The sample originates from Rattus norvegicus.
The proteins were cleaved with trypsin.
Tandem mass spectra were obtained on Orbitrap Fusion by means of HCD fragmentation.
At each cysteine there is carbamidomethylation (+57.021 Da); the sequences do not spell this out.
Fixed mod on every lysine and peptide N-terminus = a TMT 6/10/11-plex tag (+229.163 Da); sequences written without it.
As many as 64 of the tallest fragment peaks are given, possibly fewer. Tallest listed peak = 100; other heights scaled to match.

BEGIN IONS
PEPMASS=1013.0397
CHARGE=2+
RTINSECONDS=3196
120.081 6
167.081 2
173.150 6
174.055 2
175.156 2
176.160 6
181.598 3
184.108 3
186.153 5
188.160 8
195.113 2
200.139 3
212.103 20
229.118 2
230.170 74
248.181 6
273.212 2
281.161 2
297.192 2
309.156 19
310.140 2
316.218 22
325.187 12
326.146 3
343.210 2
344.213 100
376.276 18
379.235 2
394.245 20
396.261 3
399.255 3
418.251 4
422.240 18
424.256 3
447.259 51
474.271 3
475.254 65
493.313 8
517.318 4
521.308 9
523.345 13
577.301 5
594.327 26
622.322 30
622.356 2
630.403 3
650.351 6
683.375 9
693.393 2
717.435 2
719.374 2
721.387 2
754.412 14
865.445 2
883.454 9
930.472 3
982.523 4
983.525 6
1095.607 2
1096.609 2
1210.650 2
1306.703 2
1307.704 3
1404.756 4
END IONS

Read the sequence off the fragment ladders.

Charge 2+ and m/z 1013.0397 put the neutral mass of the precursor at 2024.065 Da.

y ions read from the C-terminal end; the starting point is water plus a proton (19.018):
y1 376.276: +357.258 = K(+229.16)
y2 523.345: +147.069 = F
y3 683.375: +160.030 = C(+57.02)
y4 754.412: +71.037 = A
y5 883.454: +129.042 = E
y6 982.523: +99.069 = V
y7 1095.607: +113.084 = L/I
y9 1306.703: +211.096 = possibly N + P
Remaining mass between the last y ion and MH+: 718.37 = a stretch that the mass alone does not identify

b series | from N-terminus | start H+ (1.007):
b1 344.213: +343.206 = N with the terminal +229.16
b2 475.254: +131.041 = M
b3 622.322: +147.068 = F
b4 719.374: +97.052 = P
b6 930.472: +211.098 = possibly N + P

These singly charged ions give only part of the sequence: NMFP{211.098}LVEACFK. L = Leu or Ile.

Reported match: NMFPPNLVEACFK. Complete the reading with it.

211.098 Da is PN, whose residues add up to 211.096.
Total: 2024.063 Da calculated, 2024.065 Da from the precursor.

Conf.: 99%
Matched peaks: 376.28 (y1 +K); 523.35 (y2 +F); 683.38 (y3 +C); 754.41 (y4 +A); 883.45 (y5 +E); 982.52 (y6 +V); 1095.61 (y7 +L); 1306.70 (y9 +PN); 344.21 (b1 +N); 475.25 (b2 +M); 622.32 (b3 +F); 719.37 (b4 +P); 930.47 (b6 +PN); 865.45 (y5-H2O); 316.22 (a1); 447.26 (a2); 594.33 (a3); 184.11 (int PN-CO); 195.11 (int PP); 212.10 (int PN); 229.12 (int VE); 309.16 (int PPN); 325.19 (int PNL); 422.24 (int PPNL); 424.26 (int PNLV); 521.31 (int PPNLV); 650.35 (int PPNLVE); 120.08 (imm. F); 230.17 (tag ion); 1096.61 (y7 M+1); 1307.70 (y9 M+1)